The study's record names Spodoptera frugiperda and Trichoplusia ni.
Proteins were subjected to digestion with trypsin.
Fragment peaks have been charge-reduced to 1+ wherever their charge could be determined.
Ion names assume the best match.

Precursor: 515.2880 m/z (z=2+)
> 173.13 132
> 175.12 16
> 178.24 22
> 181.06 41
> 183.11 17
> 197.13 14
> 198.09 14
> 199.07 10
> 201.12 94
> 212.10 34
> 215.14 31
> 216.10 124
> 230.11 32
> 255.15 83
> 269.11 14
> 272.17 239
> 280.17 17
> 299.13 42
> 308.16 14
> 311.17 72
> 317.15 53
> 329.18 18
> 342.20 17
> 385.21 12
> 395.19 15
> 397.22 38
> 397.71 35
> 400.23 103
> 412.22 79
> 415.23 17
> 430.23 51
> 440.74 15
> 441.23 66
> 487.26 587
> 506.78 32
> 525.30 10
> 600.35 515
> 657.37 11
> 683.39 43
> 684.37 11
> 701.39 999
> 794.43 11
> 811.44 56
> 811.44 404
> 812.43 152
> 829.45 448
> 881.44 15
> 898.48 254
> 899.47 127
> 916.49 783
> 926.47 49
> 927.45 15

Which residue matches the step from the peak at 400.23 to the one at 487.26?
They sit 87.03 apart, and that matches serine (S) (residue mass 87.03).

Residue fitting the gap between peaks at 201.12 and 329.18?
A residue mass of 128.06, that of glutamine (Q), matches the observed gap of 128.06.

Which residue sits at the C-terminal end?
Arginine (R)

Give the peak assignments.
175.12 is y(1), 272.17 is y(2), 400.23 is y(3), 487.26 is y(4), 600.35 is y(5), 701.39 is y(6), 829.45 is y(7), 415.23 is y(7)²⁺, 916.49 is y(8), 201.12 is b(2), 329.18 is b(3), 430.23 is b(4), 255.15 is y(2)-NH3, 683.39 is y(6)-H2O, 684.37 is y(6)-NH3, 342.20 is y(6)-H2O²⁺, 811.44 is y(7)-H2O, 812.43 is y(7)-NH3, 898.48 is y(8)-H2O, 899.47 is y(8)-NH3, 183.11 is b(2)-H2O, 311.17 is b(3)-H2O, 412.22 is b(4)-H2O, 525.30 is b(5)-H2O, 173.13 is a(2), 506.78 is p-NH3²⁺, 197.13 is int TL-H2O, 198.09 is int SQ-H2O, 212.10 is int QT-H2O, 215.14 is int TL, 216.10 is int SQ, 230.11 is int QT, 299.13 is int SQT-H2O, 317.15 is int SQT

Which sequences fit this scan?
ISQTLSQPR [near certain]